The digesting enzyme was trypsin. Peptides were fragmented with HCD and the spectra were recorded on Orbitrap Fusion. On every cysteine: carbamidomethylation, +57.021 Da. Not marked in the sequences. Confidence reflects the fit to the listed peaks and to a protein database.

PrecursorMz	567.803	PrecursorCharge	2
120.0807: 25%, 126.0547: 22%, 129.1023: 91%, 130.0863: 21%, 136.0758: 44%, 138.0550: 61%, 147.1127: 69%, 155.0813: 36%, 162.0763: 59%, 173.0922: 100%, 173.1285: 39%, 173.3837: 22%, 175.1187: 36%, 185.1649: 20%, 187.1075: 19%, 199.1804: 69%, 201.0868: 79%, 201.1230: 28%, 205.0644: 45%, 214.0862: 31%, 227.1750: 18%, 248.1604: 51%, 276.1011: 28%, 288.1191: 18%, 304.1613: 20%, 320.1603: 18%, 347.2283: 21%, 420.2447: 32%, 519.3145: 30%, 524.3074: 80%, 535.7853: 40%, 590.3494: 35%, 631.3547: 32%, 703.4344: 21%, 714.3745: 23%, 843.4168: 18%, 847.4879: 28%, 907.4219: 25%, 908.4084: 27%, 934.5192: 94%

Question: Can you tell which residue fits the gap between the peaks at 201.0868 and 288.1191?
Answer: They sit 87.0323 apart, and that matches serine (S) (residue mass 87.0320).

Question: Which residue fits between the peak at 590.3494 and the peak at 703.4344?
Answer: That is a gap of 113.0850, so it matches leucine or isoleucine (L/I) (residue mass 113.0841).

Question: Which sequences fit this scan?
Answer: AESGSLAVSVSK
Estimated confidence: very strong, 99%

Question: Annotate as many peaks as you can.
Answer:
  129.1023 y1-H2O
  130.0863 y1-NH3
  147.1127 y1
  173.0922 a2
  201.0868 b2
  288.1191 b3
  420.2447 y4
  519.3145 y5
  590.3494 y6
  703.4344 y7
  847.4879 y9
  934.5192 y10

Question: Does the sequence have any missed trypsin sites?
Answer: No.